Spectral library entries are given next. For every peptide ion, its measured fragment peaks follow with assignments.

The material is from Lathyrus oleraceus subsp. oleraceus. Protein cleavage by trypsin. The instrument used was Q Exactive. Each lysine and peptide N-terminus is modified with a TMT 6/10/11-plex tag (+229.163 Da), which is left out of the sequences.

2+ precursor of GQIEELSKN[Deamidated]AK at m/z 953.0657
159.133/33 188.160/62 230.170/478(whole tag)
255.257/530 257.260/561 259.268/999
287.192/90(b1) 304.218/29 313.243/33
315.263/45 351.311/47 376.275/112(y1)
387.255/91(a2) 415.250/195(b2) 447.312/579(y2)
473.293/37 500.340/73(a3) 516.335/27
528.333/52(b3) 560.324/28(internal SKN[Deamidated]) 562.339/113(y3)
629.381/24(a4) 657.378/135(b4) 672.401/47(b8++)
681.406/29 758.422/53(a5) 786.419/157(b5)
899.501/71(b6) 931.492/35 986.540/25(b7)
1006.630/47(y5) 1300.694/86 1343.802/25(b8)
1377.792/27(y8) 1457.810/26 1458.822/551(b9)
1746.996/135 1750.019/43 1887.108/51
1904.121/336
P(correct): 99%

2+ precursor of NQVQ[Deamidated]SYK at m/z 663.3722
136.076/26(immonium Y) 173.149/28 175.119/33
176.159/35 186.153/25 188.160/64
219.135/74 230.170/544(whole tag) 243.109/23
247.197/22 248.181/82 253.252/868
255.259/876 259.264/999 273.212/24
316.218/33(a1) 344.212/123(b1) 376.276/133(y1)
411.213/24 423.521/24 444.277/64(a2)
445.260/26 472.271/101(b2) 473.256/66
492.436/25 505.019/27 513.923/22
523.027/35 539.339/81(y2) 571.342/70(b3)
589.835/38 626.370/118(y3) 700.382/128(b4)
755.414/52(y4) 787.414/79(b5) 864.602/34
931.096/39 1167.623/174 1171.625/57
1325.749/417(precursor)
P(correct): 90%